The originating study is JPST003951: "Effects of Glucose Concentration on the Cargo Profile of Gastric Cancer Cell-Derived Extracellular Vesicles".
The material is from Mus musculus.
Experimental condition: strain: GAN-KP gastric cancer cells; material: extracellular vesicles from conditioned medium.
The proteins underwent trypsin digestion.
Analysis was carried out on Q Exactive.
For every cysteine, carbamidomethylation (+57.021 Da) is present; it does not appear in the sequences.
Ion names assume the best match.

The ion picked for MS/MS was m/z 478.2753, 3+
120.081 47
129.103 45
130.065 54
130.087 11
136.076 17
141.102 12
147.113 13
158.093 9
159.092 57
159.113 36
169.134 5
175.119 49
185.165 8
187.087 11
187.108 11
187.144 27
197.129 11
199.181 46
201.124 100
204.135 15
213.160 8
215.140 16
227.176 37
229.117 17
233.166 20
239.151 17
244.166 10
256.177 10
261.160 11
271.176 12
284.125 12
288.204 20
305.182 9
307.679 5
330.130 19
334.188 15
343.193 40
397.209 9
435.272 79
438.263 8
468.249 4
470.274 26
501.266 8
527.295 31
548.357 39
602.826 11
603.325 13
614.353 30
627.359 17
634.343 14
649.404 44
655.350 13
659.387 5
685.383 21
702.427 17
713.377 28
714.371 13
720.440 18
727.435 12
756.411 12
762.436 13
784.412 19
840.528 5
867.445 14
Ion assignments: 175.119 y1+ +R; 288.204 y2+ +L; 435.272 y3+ +F; 548.357 y4+ +L; 649.404 y5+ +T; 720.440 y6+ +A; 256.177 b2+ +VR; 470.274 b4+ +VD; 527.295 b5+ +G; 713.377 b6+ +W; 784.412 b7+ +A; 158.093 y1-NH3+; 271.176 y2-NH3+; 702.427 y6-H2O+; 239.151 b2-NH3+; 867.445 b8-H2O+; 685.383 a6+; 756.411 a7+; 120.081 Imm-F; 159.092 Imm-W
Candidates, best first: {"VRVDGWATLFLR": "99%"}
Mods: none
Theoretical neutral mass: 1431.7987 Da
Precursor error: +3.8 ppm
Protein: Integrin alpha-3 (Itga3, Q62470)
Position in protein: 950-961
Taxon: Mus musculus